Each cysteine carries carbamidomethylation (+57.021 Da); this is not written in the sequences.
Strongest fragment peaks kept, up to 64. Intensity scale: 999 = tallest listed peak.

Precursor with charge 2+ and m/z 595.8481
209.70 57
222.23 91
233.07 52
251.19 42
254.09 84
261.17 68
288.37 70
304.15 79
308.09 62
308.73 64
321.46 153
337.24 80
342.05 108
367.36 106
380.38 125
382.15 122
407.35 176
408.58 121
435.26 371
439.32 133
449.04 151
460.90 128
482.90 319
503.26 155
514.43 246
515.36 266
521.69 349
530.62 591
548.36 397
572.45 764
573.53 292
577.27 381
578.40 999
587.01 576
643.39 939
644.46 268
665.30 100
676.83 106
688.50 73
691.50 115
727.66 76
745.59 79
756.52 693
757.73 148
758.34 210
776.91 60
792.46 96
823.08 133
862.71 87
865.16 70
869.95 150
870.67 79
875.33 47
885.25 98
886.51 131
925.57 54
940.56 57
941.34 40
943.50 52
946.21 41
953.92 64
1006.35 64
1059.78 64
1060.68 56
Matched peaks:
y2: 288.37
y4: 515.36
y5: 572.45
y6: 643.39
y7: 756.52
y9: 940.56
y10^2+: 514.43
b2: 251.19
b4: 435.26
b5: 548.36
b10: 1059.78
b10^2+: 530.62
b2-18: 233.07
b3-18: 304.15
b9-17: 886.51
a4: 407.35
p-18^2+: 587.01
y5 iso1: 573.53
y6 iso1: 644.46
ID: YSALLAGNLRI 99%
Theoretical neutral mass: 1189.6819 Da
Matched intensity: 51%
Organism: Homo sapiens
Observed mass: 1189.682 Da
Residues the ladder does not order: A3-L4, N8-L9

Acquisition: This sample is of Homo sapiens origin. Sample details: strain: MCF-7; material: cells; extract: immunoprecipitate, in-gel trypsin digest. Enzyme used for proteolysis: trypsin. Fragments were measured at unit resolution, so match them within 0.5 m/z.